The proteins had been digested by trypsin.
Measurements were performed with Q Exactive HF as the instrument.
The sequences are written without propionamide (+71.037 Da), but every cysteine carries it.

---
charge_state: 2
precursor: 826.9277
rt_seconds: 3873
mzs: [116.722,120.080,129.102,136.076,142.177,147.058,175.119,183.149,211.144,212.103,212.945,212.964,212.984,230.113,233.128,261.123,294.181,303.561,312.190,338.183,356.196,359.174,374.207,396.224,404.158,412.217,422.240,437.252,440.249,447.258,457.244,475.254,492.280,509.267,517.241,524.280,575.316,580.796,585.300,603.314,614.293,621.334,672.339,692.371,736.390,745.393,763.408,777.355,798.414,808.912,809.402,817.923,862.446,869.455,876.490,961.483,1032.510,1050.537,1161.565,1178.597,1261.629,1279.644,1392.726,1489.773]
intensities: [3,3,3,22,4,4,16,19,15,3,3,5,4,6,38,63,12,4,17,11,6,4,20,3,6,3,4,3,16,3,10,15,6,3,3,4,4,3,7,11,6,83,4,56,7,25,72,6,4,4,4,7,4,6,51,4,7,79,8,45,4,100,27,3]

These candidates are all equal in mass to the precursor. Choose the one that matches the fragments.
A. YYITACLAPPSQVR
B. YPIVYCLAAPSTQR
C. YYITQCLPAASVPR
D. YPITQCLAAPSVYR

D, that is, YPITQCLAAPSVYR.

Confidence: firm
Peak assignments:
immonium Y 136.076
y1 175.119
internal PI-CO 183.149
internal PI 211.144
internal TQ-H2O 212.103
internal TQ 230.113
a2 233.128
b2 261.123
internal PIT-H2O 294.181
internal PIT 312.190
y2 338.183
b3-H2O 356.196
internal CLA 359.174
b3 374.207
internal TQC 404.158
y3 437.252
internal PITQ 440.249
a4 447.258
b4-H2O 457.244
b4 475.254
internal ITQC 517.241
y4 524.280
a5 575.316
y10-H2O 2+ 580.796
b5-H2O 585.300
b5 603.314
internal PITQC 614.293
y5 621.334
y6 692.371
y13-H2O 2+ 736.390
y13 2+ 745.393
y7 763.408
b6 777.355
precursor-H2O 2+ 817.923
y8 876.490
b8 961.483
b9 1032.510
y9 1050.537
y10-NH3 1161.565
y10 1178.597
y11-H2O 1261.629
y11 1279.644
y12 1392.726
y13 1489.773